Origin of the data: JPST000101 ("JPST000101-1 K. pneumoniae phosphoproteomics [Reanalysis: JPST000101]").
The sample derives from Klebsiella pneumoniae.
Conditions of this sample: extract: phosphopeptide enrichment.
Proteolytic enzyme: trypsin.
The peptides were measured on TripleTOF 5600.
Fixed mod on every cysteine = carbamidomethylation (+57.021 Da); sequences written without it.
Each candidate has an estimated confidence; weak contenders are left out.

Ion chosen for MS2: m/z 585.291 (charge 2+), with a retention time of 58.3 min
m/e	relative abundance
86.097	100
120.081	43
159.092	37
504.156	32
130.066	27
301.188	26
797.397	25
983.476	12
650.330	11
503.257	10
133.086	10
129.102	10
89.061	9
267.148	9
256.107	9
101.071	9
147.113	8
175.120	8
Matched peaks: 175.120 y1 | 503.257 y4 | 650.330 y5 | 797.397 y6 | 983.476 y8 | 256.107 b2-H2O | 101.071 imm. Q | 120.081 imm. F | 159.092 imm. W
Possible peptides:
* WSVFFAEQR | almost certain, 99%
PTMs: none
Chemical formula: C56H76N14O14
Calculated monoisotopic mass: 1168.5665 Da
Share of listed intensity explained: 42%
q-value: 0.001
Measured neutral mass: 1168.567 Da
Order not fixed by the main ion series: S2-V3, A6-Q8